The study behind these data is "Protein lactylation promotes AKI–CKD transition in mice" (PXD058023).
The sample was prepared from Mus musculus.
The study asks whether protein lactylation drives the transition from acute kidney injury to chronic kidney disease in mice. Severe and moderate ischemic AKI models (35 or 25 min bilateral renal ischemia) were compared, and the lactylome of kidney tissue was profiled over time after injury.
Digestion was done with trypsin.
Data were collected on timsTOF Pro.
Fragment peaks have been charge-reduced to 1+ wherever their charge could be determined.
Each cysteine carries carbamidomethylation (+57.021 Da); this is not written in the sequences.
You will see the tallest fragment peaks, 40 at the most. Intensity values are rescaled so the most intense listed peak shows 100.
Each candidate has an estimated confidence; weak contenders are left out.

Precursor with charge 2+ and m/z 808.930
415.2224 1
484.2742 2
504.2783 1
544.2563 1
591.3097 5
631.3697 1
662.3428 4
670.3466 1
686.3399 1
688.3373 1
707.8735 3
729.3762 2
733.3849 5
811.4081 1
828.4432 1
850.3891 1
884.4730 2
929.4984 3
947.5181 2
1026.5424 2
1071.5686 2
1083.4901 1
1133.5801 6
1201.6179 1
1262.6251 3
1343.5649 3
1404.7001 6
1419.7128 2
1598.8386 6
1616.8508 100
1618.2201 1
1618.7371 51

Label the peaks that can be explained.
b5 484.2742 | y4 504.2783 | y5 591.3097 | y6 662.3428 | b7 670.3466 | y7 733.3849 | b8 884.4730 | y8-H2O 929.4984 | y8 947.5181 | b10 1026.5424 | y10 1133.5801 | y11 1262.6251 | y13 1404.7001 | prec 1616.8508

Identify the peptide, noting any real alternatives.
VIAAEGEK(+86.04)AASESLR
Probability: 90%
Not ruled out: -

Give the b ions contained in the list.
b5, b7, b8 and b10.